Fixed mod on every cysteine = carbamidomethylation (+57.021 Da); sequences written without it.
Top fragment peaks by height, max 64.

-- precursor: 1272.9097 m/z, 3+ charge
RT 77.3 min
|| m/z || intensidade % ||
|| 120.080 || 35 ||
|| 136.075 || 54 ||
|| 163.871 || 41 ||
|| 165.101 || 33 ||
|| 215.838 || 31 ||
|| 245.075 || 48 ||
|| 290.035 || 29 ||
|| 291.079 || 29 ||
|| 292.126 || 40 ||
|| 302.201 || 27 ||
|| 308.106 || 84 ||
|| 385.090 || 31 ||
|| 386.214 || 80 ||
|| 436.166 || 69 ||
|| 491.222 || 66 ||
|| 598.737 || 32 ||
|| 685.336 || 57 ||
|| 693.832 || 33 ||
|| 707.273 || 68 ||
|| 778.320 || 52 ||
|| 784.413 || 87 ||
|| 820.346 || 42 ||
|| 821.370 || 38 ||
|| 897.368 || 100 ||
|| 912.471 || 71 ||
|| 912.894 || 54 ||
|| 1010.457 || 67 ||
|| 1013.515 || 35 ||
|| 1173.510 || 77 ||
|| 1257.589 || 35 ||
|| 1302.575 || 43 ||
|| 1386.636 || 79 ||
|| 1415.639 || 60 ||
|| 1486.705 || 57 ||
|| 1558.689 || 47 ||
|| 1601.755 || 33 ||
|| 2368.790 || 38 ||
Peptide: TQRPAMVQTEDEYQFCFQAALEYLGSFDHYAT - strong
Chemical formula: C170H242N42O55S2; Calculated mass: 3815.6872 Da; Precursor mass error: +5.3 ppm; Neutral mass: 3815.707 Da
Peak identities:
120.080 → imm. F
136.075 → imm. Y
245.075 → int(ED)
292.126 → int(YQ)
308.106 → int(FC)
386.214 → b(3)
436.166 → int(QFC)
491.222 → y(4)
685.336 → b(6)
693.832 → b(12) 2+
784.413 → b(7)
897.368 → y(8)
912.471 → b(8)
1010.457 → y(9)
1013.515 → b(9)
1173.510 → y(10)
1257.589 → b(11)
1302.575 → y(11)
1386.636 → b(12)
1415.639 → y(12)
1486.705 → y(13)

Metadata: Organisms in this study: Mus musculus and Rattus norvegicus. The peptides come from proteins digested with trypsin.